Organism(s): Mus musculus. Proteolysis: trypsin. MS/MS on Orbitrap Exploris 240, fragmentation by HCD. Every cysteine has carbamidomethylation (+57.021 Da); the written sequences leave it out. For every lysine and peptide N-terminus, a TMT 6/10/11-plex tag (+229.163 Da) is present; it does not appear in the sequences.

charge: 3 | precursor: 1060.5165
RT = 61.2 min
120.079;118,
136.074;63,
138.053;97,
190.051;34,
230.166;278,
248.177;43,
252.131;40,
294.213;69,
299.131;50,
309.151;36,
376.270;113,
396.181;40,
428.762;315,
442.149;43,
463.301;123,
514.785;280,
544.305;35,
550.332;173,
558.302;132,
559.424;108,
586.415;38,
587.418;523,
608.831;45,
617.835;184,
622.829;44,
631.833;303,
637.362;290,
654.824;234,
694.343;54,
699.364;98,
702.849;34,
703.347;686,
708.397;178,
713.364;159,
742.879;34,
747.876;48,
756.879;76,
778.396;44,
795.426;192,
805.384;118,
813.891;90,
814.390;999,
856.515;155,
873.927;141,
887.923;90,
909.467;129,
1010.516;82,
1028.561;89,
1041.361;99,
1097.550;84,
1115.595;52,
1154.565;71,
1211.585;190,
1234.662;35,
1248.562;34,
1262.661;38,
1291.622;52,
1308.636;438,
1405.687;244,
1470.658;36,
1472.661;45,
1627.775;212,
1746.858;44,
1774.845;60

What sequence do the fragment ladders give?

Since the precursor at m/z 1060.5165 has charge 3+, its neutral mass is 3178.528 Da.

Stepping through the y ions from the C-terminus, beginning from water plus a proton (19.018):
y1 376.270: +357.252 = K(+229.16)
y2 463.301: +87.031 = S
y3 550.332: +87.031 = S
y4 637.362: +87.030 = S
y5 708.397: +71.035 = A
y6 795.426: +87.029 = S
y7 909.467: +114.041 = N
y8 1010.516: +101.049 = T
y9 1097.550: +87.034 = S
y10 1154.565: +57.015 = G
y11 1211.585: +57.020 = G
y12 1308.636: +97.051 = P
y13 1405.687: +97.051 = P
Last y ion to whole peptide (MH+): 1773.85 = an unresolved gap

Starting from a proton (1.007), the b series reads from the N-terminus:
b1 587.418: +586.411 = K(+229.16) with the terminal +229.16
b? 856.515: +269.097 = an unresolved gap
b? 1028.561: +172.046 = a gap that fits D + G (order open)
b? 1115.595: +87.034 = S
b? 1262.661: +147.066 = F
b? 1627.775: +365.114 = an unresolved gap
b? 1774.845: +147.070 = F

Partial sequence: K(269.097 Da)(172.046 Da)SF(365.114 Da)FPPGGSTNSASSSK.

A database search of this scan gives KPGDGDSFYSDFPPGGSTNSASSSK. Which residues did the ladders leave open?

PGD weighs 269.101, for the gap of 269.097.
GD weighs 172.048, for the gap of 172.046.
YSD weighs 365.122, for the gap of 365.114.
The whole peptide comes to 3178.566 Da, against 3178.528 measured.

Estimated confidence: 0.99
Marked peaks: 120.079 -> immonium F, 136.074 -> immonium Y, 230.166 -> intact tag, 252.131 -> int. PPG, 294.213 -> b1++, 299.131 -> int. PGGS, 309.151 -> int. PPGG, 376.270 -> y1, 396.181 -> int. PPGGS, 428.762 -> b4++, 442.149 -> int. PGDGD, 463.301 -> y2, 514.785 -> b6++, 550.332 -> y3, 558.302 -> b7++, 559.424 -> a1, 587.418 -> b1, 622.829 -> b8-H2O++, 631.833 -> b8++, 637.362 -> y4, 654.824 -> y12++, 694.343 -> y13-H2O++, 703.347 -> y13++, 708.397 -> y5, 713.364 -> b9++, 747.876 -> b10-H2O++, 756.879 -> b10++, 778.396 -> y6-NH3, 795.426 -> y6, 805.384 -> b11-H2O++, 814.390 -> b11++, 856.515 -> b4, 887.923 -> b12++, 909.467 -> y7, 1010.516 -> y8, 1028.561 -> b6, 1097.550 -> y9, 1115.595 -> b7, 1154.565 -> y10, 1211.585 -> y11, 1234.662 -> a8, 1262.661 -> b8, 1291.622 -> y12-NH3, 1308.636 -> y12, 1405.687 -> y13, 1627.775 -> b11, 1746.858 -> a12, 1774.845 -> b12